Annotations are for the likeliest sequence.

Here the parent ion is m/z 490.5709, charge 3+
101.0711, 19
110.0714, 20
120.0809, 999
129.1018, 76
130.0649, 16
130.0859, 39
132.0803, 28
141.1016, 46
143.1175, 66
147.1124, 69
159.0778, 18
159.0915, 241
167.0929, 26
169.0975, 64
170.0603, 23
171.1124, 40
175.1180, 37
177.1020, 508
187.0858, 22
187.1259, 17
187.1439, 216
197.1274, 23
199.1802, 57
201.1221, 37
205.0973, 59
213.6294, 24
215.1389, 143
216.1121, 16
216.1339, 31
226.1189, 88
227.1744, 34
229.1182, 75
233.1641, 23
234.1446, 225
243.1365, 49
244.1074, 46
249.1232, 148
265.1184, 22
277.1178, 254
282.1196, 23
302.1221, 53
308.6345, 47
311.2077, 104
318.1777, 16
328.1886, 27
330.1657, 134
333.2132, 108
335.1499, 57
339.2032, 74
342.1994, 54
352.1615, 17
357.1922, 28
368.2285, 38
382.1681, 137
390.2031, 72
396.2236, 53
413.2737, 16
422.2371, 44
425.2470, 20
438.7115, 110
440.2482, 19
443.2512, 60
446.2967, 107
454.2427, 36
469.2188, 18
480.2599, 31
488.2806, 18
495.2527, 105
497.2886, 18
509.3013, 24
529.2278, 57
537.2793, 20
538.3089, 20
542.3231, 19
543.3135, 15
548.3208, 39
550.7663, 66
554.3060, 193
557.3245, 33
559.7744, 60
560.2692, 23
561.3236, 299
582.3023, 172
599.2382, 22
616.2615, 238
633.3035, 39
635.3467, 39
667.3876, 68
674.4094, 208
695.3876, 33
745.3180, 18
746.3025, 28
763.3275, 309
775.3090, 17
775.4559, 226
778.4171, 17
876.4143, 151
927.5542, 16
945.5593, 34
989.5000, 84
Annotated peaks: 175.12 is y1 | 335.15 is y2 | 529.23 is y3 | 265.12 is y3^2 | 616.26 is y4 | 308.63 is y4^2 | 763.33 is y5 | 382.17 is y5^2 | 876.41 is y6 | 438.71 is y6^2 | 989.50 is y7 | 495.25 is y7^2 | 559.77 is y8^2 | 633.30 is y9^2 | 205.10 is b2 | 352.16 is b3 | 599.24 is y4-NH3 | 745.32 is y5-H2O | 746.30 is y5-NH3 | 550.77 is y8-H2O^2 | 187.09 is b2-H2O | 177.10 is a2 | 390.20 is int(FEL) | 110.07 is imm(H) | 120.08 is imm(F)
Suggested sequence: GFFELLFSH[Carbamidomethyl]C[Carbamidomethyl]R
Confidence: 0.90
Alternatives: none found
PTMs: carbamidomethylation on H9 and carbamidomethylation on C10 | Elemental formula: C68H96N18O17S | Precursor mass error: -0.9 ppm | Intensity explained: 40% | Cleavages seen: 9 of 10 | Protein: UDP-glucuronosyltransferase 1A7 (Ugt1a7, Q6ZQM8) | Residues: 116-126 | Taxon: Mus musculus | Order taken from the database: G1-F2

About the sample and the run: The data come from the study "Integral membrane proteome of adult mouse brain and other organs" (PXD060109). Species of origin: Mus musculus. Recorded for this sample: genotype: wild type; material: kidney; extract: integral membrane fraction (carbonate-extracted); time: adult. The protein sample was treated with trypsin for digestion.